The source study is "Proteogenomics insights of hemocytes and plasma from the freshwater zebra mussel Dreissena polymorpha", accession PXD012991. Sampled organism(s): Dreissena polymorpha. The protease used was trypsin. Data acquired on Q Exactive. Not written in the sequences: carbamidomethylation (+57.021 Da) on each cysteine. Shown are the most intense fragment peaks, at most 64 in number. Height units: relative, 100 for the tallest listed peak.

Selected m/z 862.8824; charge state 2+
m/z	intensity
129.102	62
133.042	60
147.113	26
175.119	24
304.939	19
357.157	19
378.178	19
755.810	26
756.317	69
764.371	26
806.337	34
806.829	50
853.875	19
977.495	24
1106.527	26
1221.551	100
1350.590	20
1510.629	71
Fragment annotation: 147.113 is y1, 378.178 is y3, 764.371 is y6, 977.495 is y8, 1106.527 is y9, 1221.551 is y10, 1350.590 is y11, 1510.629 is y12, 755.810 is y12^2+, 806.337 is y13^2+, 129.102 is y1-18, 357.157 is b3-18, 853.875 is parent-18^2+, 133.042 is imm(C(cam))
Peptide call: LTCEDENVRTECAK
ID confidence: 0.99
Next best: -
Modified residues: only the fixed ones | Chemical formula: C67H113N21O28S2 | Calculated monoisotopic mass: 1723.7505 Da | Explained intensity: 77% | Backbone bonds with an ion: 9 of 13 | Protein match: Proline iminopeptidase (DPMN_057837, A0A9D4HFD0) | Residues: 212-225 | Protein's organism: Dreissena polymorpha | Order not shown by the fragments: N7-V8, R9-E11, C12-A13